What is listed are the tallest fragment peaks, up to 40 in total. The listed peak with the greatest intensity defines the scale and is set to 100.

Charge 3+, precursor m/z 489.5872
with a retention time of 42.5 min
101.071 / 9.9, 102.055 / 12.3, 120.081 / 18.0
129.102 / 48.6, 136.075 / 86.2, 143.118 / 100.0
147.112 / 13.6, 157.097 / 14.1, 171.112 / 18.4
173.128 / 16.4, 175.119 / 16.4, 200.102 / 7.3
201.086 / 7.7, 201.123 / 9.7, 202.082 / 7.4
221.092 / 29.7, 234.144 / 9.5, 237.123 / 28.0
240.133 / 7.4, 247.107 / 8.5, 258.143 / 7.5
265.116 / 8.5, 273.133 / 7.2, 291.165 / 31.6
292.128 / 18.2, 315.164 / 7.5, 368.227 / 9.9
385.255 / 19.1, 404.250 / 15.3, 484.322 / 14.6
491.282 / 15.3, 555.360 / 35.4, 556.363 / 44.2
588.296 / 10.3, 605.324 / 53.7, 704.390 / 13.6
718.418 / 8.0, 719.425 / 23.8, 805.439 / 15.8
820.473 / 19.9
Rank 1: GIYGAAETVNSIGSK
Reliability: 99%
Other contenders: none
Formula: C63H103N17O23
Monoisotopic mass: 1465.7413 Da
Precursor error: -1.0 ppm
Intensity explained: 66%
Stretches of unproven order: G1-I2, Y3-E7
Annotation:
102.055: imm E
129.102: y1-H2O
136.075: imm Y
143.118: a2
147.112: y1
171.112: b2
173.128: int. TV-CO
200.102: int. GAA
201.086: int. AE
201.123: int. TV
202.082: int. NS
221.092: int. YG
234.144: y2
240.133: int. SIG-H2O
258.143: int. SIG
291.165: y3
292.128: int. YGA
315.164: int. TVN
404.250: y4
491.282: y5
588.296: y6-NH3
605.324: y6
704.390: y7
805.439: y8

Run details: Enzyme: trypsin. The instrument was Q Exactive.